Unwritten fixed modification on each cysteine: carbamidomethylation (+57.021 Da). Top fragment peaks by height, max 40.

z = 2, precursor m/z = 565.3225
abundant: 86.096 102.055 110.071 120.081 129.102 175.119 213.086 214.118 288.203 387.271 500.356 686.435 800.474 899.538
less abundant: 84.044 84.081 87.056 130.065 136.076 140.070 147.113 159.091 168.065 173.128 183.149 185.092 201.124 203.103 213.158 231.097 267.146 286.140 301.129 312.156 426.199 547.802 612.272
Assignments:
175.119 y1 +R
288.203 y2 +I
387.271 y3 +V
500.356 y4 +I
686.435 y5 +W
800.474 y6 +N
899.538 y7 +V
231.097 b2 +ET
213.086 b2-H2O
312.156 b3-H2O
426.199 b4-H2O
612.272 b5-H2O
102.055 a1
203.103 a2
173.128 int(TV-CO)
201.124 int(TV)
213.158 int(IV)
214.118 int(VN)
301.129 int(NW)
84.044 imm. E-H2O
86.096 imm. L/I
87.056 imm. N
159.091 imm. W
First choice: ETVNWIVIR (almost certain)
Chemical formula: C52H84N14O14 | Monoisotopic mass: 1128.6291 Da | Error: +1.2 ppm | Matched intensity: 74% | Taxon: Caenorhabditis elegans | Precursor neutral mass: 1128.630 Da

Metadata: Species of origin: Caenorhabditis elegans. Experimental condition: material: whole animals, neuronal proteins labelled by TurboID; genotype: pkc-1(nj3) loss of function; pan-neuronal TurboID; time: young adult; extract: streptavidin-enriched proteins, total peptides. The proteins were cleaved with trypsin. These are HCD spectra acquired on Q Exactive HF.